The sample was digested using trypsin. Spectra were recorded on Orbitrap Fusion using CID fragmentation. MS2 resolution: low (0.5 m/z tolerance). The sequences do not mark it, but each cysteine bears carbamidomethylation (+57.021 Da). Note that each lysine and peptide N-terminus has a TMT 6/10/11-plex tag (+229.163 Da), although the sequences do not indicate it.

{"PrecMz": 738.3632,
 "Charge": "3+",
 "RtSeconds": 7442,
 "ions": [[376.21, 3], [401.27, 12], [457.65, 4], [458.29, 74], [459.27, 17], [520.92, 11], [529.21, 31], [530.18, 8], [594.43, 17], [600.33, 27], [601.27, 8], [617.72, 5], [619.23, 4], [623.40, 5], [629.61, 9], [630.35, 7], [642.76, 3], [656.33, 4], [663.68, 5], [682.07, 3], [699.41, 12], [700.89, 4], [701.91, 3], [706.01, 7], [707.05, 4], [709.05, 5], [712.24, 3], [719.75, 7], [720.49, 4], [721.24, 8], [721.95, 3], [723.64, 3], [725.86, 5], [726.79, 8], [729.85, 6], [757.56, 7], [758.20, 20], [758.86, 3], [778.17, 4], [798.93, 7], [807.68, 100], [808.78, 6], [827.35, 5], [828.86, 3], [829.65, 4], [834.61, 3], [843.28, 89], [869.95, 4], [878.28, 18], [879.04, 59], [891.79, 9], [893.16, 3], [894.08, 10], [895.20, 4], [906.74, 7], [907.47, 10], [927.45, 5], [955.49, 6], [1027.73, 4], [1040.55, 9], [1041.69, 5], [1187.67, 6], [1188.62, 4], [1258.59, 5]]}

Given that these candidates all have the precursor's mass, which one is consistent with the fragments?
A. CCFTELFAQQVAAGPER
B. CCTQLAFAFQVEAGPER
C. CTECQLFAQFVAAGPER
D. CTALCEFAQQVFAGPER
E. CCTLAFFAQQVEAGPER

It's A: CCFTELFAQQVAAGPER. Looking at matched b and y ions, we get 12 for A, 4 for B, 5 for C, 3 for D and 4 for E.

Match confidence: very strong
Ion assignments: b11++ = 807.68; b12++ = 843.28; y4 = 458.29; y5 = 529.21; y6 = 600.33; b10++ = 758.20; b13++ = 878.28; y4 isotope = 459.27; b7++ = 594.43; y7 = 699.41; y3 = 401.27; b6++ = 520.92; b8++ = 629.61; b6 = 1040.55; y6 isotope = 601.27; y5 isotope = 530.18; b7 = 1187.67; b8 = 1258.59; b5 = 927.45; b6 isotope = 1041.69; b7 isotope = 1188.62; y14++ = 758.86